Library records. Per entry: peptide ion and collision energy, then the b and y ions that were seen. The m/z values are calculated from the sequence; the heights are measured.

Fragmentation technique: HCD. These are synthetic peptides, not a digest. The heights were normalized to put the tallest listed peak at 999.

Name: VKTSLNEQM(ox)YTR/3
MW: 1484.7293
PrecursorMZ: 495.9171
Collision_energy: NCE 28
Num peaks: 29
175.12 190 y1
220.12 20 y3^2+
228.17 300 b2
276.17 330 y2
293.64 110 y4^2+
322.19 60 b6^2+
329.22 60 b3
357.67 110 y5^2+
386.71 160 b7^2+
416.25 40 b4
422.19 40 y6^2+
439.23 959 y3
450.74 50 b8^2+
479.21 100 y7^2+
524.26 40 b9^2+
529.33 200 b5
535.75 70 y8^2+
579.27 20 y9^2+
586.27 999 y4
629.79 50 y10^2+
643.38 210 b6
656.32 30 b11^2+
693.84 210 y11^2+
714.32 410 y5
772.42 160 b7
843.37 190 y6
900.48 60 b8
957.41 100 y7
1070.49 20 y8

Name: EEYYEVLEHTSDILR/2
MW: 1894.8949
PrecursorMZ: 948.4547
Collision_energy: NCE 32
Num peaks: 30
175.12 230 y1
259.09 569 b2
288.20 70 y2
401.29 410 y3
421.23 70 y7^2+
422.16 400 b3
516.31 70 y4
542.29 60 y9^2+
585.22 140 b4
591.83 110 y10^2+
603.35 200 y5
656.35 80 y11^2+
704.39 360 y6
714.26 210 b5
737.88 160 y12^2+
813.33 130 b6
819.41 210 y13^2+
841.45 779 y7
883.93 50 y14^2+
926.41 50 b7
970.50 709 y8
1055.46 20 b8
1083.58 999 y9
1182.65 470 y10
1192.52 40 b9
1311.69 340 y11
1474.75 190 y12
1495.62 60 b12
1637.82 50 y13
1721.79 20 b14

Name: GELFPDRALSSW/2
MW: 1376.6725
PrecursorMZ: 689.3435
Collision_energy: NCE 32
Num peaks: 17
187.07 210 b2
205.10 160 y1
292.13 100 y2
300.16 300 b3
379.16 10 y3
447.22 20 b4
466.24 60 y8^2+
539.77 20 y9^2+
719.38 50 y6
834.41 40 y7
886.44 20 b8
931.46 999 y8
999.53 70 b9
1078.53 190 y9
1086.56 80 b10
1173.59 70 b11
1191.62 50 y10